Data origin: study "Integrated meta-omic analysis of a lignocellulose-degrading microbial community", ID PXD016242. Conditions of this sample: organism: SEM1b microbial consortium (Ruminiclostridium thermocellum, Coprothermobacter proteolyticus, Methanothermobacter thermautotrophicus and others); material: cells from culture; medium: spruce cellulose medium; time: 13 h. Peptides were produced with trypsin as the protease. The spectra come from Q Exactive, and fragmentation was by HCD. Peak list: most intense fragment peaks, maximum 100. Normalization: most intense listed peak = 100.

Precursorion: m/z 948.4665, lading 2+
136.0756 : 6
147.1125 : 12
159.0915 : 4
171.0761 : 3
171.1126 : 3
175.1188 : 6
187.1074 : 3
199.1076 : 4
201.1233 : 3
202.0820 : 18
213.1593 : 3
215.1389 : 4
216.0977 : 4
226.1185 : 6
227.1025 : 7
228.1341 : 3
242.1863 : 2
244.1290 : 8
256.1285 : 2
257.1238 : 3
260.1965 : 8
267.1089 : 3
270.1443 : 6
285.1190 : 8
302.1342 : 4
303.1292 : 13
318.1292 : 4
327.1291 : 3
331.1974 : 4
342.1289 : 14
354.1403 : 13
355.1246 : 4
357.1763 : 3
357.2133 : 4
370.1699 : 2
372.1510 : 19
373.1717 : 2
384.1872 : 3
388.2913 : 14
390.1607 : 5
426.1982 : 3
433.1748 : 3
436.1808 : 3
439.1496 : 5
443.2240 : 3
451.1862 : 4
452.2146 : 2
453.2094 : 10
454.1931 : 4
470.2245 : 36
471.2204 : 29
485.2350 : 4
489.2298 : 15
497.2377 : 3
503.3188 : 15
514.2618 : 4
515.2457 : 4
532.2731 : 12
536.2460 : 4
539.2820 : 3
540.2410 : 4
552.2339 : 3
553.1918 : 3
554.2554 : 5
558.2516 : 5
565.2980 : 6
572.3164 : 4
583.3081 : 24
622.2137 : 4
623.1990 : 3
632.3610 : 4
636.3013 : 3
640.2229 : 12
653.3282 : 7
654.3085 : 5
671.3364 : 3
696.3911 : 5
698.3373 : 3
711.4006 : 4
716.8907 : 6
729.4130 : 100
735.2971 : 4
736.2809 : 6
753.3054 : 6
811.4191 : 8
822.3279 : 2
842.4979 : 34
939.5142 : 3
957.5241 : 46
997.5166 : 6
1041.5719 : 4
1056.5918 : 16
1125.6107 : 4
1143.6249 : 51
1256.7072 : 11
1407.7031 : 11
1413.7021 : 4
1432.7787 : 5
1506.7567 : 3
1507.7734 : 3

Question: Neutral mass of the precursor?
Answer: 1894.918 Da, from (m/z − 1.00728) × 2.

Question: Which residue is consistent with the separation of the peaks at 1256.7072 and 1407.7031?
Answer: Subtraction gives 150.9959, which matches the residue mass of cysteine (C) with trioxidation (150.9939).

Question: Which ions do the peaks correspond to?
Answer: {"y6": 729.4130, "y10": 1143.6249, "y8": 957.5241, "internal PEDK": 470.2245, "y7": 842.4979, "b5-H2O": 471.2204, "internal PEDKI": 583.3081, "b4-H2O": 372.1510, "b2": 202.0820, "y9": 1056.5918, "y4": 503.3188, "b5": 489.2298, "internal PED": 342.1289, "y3": 388.2913, "b3": 303.1292, "y1": 147.1125, "b6": 640.2229, "y11": 1256.7072, "y12": 1407.7031, "b3-H2O": 285.1190, "y2": 260.1965, "internal DK": 244.1290, "internal PE": 227.1025, "b7-NH3": 736.2809, "b7": 753.3054, "b4": 390.1607, "internal TSVC(+47.98)": 439.1496, "internal NT": 216.0977, "internal SVC(+47.98)L": 451.1862, "internal PE-CO": 199.1076, "y5": 632.3610, "b7-H2O": 735.2971, "y10-H2O": 1125.6107, "internal DKI": 357.2133, "y6-H2O": 711.4006, "internal SVD": 302.1342, "y10(2+)": 572.3164, "b6-H2O": 622.2137, "b6-NH3": 623.1990, "internal LS": 201.1233, "internal SV": 187.1074, "y8-H2O": 939.5142, "y13": 1506.7567, "internal EDK": 373.1717, "b8-H2O": 822.3279, "y2-H2O": 242.1863}

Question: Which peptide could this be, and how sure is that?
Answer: SNTSVC(+47.98)LSVDLPEDKIK (90%)

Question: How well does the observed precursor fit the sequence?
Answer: Using the theoretical m/z of 948.4670, one obtains an error of -0.5 ppm.